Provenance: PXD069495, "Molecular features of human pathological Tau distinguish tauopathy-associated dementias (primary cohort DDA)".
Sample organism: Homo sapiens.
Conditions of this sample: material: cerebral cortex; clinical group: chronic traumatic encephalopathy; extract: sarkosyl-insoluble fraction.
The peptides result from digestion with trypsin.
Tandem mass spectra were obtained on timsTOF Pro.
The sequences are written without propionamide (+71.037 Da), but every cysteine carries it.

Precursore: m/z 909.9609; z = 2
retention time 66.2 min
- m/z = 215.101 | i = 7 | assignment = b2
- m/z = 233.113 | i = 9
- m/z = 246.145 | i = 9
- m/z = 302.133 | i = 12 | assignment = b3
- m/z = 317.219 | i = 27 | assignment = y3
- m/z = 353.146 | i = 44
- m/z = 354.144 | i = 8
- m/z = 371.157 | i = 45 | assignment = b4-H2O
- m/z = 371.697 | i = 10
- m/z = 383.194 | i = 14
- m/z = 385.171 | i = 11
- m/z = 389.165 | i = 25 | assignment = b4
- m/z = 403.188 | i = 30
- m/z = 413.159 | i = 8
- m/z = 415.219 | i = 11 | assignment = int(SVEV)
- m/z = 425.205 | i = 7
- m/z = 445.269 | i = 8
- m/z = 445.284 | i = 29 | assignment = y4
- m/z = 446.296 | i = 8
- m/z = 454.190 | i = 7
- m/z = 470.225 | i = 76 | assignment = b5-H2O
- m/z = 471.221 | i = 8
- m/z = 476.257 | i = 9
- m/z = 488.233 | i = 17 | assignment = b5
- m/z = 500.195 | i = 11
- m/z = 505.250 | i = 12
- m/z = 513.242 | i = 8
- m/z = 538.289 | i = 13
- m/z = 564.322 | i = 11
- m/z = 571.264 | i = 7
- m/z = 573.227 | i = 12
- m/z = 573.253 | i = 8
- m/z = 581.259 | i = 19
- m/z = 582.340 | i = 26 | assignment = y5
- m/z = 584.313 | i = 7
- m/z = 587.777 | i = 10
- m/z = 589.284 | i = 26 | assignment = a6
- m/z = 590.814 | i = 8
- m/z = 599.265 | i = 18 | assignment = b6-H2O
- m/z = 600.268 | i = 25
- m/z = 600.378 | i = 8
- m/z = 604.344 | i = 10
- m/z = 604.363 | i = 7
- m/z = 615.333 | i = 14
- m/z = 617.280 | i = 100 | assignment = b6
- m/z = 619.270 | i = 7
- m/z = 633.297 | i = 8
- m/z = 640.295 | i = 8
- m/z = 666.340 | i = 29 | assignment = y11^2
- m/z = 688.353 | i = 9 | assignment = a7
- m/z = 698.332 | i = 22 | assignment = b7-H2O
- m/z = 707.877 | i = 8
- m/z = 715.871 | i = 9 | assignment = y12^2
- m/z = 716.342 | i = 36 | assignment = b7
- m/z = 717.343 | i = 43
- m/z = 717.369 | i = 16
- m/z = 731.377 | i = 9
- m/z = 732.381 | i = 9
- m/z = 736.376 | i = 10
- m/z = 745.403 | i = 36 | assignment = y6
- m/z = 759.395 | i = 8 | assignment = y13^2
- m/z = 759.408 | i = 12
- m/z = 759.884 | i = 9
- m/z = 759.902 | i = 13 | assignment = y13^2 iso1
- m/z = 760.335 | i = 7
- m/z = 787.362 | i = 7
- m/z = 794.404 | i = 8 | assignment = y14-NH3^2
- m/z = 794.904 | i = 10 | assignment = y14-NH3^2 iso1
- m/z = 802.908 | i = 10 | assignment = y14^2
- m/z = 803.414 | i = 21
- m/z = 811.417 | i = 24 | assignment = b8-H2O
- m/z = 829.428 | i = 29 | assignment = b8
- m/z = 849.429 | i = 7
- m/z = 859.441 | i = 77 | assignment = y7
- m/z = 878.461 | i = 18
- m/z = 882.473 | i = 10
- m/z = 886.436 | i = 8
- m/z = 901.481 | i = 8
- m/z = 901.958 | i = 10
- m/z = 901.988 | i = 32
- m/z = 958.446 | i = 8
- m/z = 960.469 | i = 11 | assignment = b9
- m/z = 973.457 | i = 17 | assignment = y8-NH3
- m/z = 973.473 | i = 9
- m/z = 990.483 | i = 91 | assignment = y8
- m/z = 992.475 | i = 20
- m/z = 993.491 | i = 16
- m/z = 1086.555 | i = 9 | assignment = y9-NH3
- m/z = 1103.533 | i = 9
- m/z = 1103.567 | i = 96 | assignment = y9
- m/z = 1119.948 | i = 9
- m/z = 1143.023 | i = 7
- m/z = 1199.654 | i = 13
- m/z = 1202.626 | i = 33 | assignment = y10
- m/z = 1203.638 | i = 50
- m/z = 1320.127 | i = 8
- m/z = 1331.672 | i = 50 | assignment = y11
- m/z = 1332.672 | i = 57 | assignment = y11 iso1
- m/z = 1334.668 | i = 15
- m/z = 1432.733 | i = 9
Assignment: DVSSVEVLMNYHQGLK (high)
Modifications: none; Monoisotopic mass: 1817.8982 Da; Cleavages seen: 12 of 15